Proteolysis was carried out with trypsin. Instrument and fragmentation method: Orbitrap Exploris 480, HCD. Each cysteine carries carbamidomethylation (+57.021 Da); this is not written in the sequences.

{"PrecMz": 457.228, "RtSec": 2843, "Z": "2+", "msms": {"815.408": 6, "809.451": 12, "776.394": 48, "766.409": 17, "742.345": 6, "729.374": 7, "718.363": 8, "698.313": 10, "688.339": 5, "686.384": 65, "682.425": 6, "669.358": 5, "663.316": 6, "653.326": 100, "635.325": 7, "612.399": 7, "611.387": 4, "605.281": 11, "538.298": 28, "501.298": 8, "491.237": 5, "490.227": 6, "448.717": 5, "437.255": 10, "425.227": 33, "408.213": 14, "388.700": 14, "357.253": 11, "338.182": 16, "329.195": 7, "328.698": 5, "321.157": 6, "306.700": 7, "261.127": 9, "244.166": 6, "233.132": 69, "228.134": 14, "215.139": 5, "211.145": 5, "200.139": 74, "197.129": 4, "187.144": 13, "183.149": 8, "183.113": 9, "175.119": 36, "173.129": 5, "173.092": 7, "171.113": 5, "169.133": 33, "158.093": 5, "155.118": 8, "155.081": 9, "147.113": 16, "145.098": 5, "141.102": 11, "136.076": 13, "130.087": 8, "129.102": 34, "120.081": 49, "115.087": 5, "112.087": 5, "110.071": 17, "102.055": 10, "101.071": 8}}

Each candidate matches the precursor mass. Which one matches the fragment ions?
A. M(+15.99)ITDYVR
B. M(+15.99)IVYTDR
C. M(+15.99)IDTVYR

Candidate C, M(+15.99)IDTVYR.

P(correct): 99%
Fragment annotation:
112.087 imm. R-NH3
136.076 imm. Y
158.093 y1-NH3
175.119 y1
197.129 b2-CH4SO
233.132 a2
261.127 b2
321.157 y2-NH3
338.182 y2
425.227 precursor-CH4SO++
437.255 y3
448.717 precursor-NH3++
538.298 y4
653.326 y5
766.409 y6